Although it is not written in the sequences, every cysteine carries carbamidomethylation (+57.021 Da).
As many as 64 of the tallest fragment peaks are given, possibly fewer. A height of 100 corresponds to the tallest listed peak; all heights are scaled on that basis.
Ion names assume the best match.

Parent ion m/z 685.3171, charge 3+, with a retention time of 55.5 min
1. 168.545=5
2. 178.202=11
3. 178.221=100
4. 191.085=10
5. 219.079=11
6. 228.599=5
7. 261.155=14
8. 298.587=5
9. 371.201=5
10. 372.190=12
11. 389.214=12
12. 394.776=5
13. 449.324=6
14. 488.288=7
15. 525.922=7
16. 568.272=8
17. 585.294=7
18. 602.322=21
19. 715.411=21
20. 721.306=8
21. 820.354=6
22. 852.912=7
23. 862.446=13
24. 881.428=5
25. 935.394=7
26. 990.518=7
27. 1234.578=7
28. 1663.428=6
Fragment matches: a2 (191.09), b2 (219.08), y2 (261.16), y3-H2O (371.20), y3-NH3 (372.19), y3 (389.21), y4 (488.29), y5-NH3 (585.29), y5 (602.32), y6 (715.41), b5 (721.31), b6 (820.35), y13++ (852.91), y7 (862.45), b7 (935.39), y8 (990.52), y10 (1234.58)
Assignment: MSMK[+114.0429]EVDEQM[+15.9949]LNVQNK
Assignment confidence: 0.99
Not ruled out: none close
Chemical formula: C82H140N24O31S3 | Error: +0.8 ppm | Explained intensity: 52% | Backbone bonds with an ion: 12 of 15

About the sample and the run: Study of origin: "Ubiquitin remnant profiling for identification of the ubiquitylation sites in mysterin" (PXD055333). The sample was sourced from Homo sapiens. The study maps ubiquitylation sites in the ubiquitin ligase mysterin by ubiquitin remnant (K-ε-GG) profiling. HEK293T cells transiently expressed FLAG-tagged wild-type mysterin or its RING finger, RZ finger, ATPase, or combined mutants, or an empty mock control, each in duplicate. Proteolysis: trypsin. The peptide ions were fragmented by HCD; the mass spectrometer was Orbitrap Fusion Lumos.